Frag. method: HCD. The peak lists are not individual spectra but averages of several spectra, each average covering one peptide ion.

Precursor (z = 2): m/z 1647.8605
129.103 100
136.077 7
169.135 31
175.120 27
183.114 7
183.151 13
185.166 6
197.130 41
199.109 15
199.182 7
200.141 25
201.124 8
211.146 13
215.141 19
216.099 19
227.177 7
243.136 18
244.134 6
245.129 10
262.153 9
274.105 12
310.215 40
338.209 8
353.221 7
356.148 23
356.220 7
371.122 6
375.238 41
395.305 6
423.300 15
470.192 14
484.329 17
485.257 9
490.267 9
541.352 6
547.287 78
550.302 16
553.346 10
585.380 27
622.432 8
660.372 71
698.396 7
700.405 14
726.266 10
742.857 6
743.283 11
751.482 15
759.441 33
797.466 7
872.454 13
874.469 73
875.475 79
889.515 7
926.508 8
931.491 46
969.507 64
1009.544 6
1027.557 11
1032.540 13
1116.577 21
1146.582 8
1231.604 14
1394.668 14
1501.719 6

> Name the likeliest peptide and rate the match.
- AKPVLLEPIM[Oxidation]KVEVETPEENTGDVIGDLSR	0.98

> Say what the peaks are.
  175.12 y1
  183.11 b2-NH3
  200.14 b2
  245.13 y2-NH3
  262.15 y2
  274.11 internal TGD
  310.22 internal PVL
  338.21 internal LLE-H2O
  356.15 internal PEE
  356.22 internal LLE
  375.24 y3
  423.30 internal PVLL
  470.19 internal PEEN
  490.27 y4
  547.29 y5
  622.43 b6
  660.37 y6
  751.48 b7
  759.44 y7
  874.47 y8
  875.48 y8 M+1
  931.49 y9
  1032.54 y10
  1146.58 y11
  1501.72 y14

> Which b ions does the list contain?
b2, b6 and b7.